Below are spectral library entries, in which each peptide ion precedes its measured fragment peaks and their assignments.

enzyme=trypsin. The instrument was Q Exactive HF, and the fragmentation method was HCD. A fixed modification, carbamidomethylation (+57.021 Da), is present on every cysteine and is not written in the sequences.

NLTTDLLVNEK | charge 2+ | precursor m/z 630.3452
120.08:286 129.10:109[y1-H2O] 136.08:349 147.11:92[y1] 155.12:121 171.11:56 173.13:110 175.12:129
176.11:128 181.10:50 183.11:239 183.15:37 185.16:138 200.14:1000[a2] 201.12:132 211.11:57[b2-NH3]
213.16:100 215.14:97 221.13:150 228.13:360[b2] 229.12:62 231.11:345 249.12:176 276.15:44[y2]
285.16:44 292.13:62 302.09:268 329.18:130[b3] 330.18:369 337.15:40 348.19:99 355.16:166
383.15:145 390.20:249[y3] 452.22:56 468.24:271 489.27:173[y4] 496.16:37 565.31:116 602.35:114[y5]
604.31:43 609.30:41 646.35:206 654.30:106 660.84:51 664.38:220 674.29:150 715.43:135[y6]
740.29:153 741.33:130 760.90:160 763.45:374 798.36:676 830.46:170[y7] 851.40:43 888.50:40
911.44:354 931.51:306[y8] 932.50:43 1010.51:188 1032.56:659[y9] 1033.55:213 1155.62:46 1207.60:38
Probability: 0.99